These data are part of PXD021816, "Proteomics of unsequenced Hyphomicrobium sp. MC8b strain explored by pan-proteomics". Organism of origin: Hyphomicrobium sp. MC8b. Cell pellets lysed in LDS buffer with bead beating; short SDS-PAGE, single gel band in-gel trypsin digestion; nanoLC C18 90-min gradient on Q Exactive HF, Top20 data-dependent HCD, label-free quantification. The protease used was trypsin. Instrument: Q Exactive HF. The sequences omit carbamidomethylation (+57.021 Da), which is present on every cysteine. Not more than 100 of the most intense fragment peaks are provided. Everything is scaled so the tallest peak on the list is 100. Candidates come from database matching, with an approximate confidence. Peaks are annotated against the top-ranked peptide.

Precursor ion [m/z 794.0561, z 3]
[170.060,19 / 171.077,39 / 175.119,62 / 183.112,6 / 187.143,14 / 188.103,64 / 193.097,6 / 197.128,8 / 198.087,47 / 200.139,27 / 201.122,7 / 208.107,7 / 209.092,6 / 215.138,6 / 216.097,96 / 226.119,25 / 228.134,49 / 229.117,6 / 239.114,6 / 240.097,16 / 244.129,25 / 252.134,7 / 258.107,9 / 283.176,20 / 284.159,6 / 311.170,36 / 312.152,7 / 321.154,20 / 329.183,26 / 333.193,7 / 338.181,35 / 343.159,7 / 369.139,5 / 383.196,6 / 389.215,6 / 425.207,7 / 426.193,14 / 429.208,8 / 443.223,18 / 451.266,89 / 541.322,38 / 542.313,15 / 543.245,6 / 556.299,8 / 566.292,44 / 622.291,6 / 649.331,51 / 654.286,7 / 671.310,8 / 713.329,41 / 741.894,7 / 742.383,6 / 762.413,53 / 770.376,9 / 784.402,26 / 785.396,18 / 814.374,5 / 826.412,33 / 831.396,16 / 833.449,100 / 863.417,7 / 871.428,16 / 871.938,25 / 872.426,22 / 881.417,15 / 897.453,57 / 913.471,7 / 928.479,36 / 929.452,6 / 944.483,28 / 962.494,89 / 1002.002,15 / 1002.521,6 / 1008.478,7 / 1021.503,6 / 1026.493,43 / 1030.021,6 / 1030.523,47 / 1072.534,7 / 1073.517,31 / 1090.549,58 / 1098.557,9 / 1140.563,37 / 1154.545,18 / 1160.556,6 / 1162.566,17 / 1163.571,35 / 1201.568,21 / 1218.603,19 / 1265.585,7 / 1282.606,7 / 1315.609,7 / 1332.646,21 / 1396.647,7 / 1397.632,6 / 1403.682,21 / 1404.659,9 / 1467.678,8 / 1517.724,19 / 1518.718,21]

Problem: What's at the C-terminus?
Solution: Arginine [R].

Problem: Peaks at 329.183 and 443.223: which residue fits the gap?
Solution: The peaks are 114.040 apart, matching asparagine (N) with residue mass 114.043.

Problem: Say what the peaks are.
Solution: 175.119 is y_1, 338.181 is y_2, 451.266 is y_3, 566.292 is y_4, 713.329 is y_5, 826.412 is y_6, 897.453 is y_7, 1026.493 is y_8, 1154.545 is y_9, 1282.606 is y_10, 1396.647 is y_11, 1467.678 is y_12, 216.097 is b_2, 329.183 is b_3, 443.223 is b_4, 913.471 is b_8, 1098.557 is b_10, 321.154 is y_2-NH3, 649.331 is y_5-CH4SO, 762.413 is y_6-CH4SO, 833.449 is y_7-CH4SO, 962.494 is y_8-CH4SO, 1008.478 is y_8-H2O, 1090.549 is y_9-CH4SO, 1218.603 is y_10-CH4SO, 1265.585 is y_10-NH3, 1332.646 is y_11-CH4SO, 1403.682 is y_12-CH4SO, 1517.724 is y_13-CH4SO, 198.087 is b_2-H2O, 311.170 is b_3-H2O, 312.152 is b_3-NH3, 425.207 is b_4-H2O, 426.193 is b_4-NH3, 188.103 is a_2, 343.159 is int NID, 429.208 is int DKNA, 1518.718 is y_13-CH4SO+i

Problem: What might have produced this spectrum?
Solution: {"NTLNIDKNANQQEALM[Oxidation]DIYR": 0.99}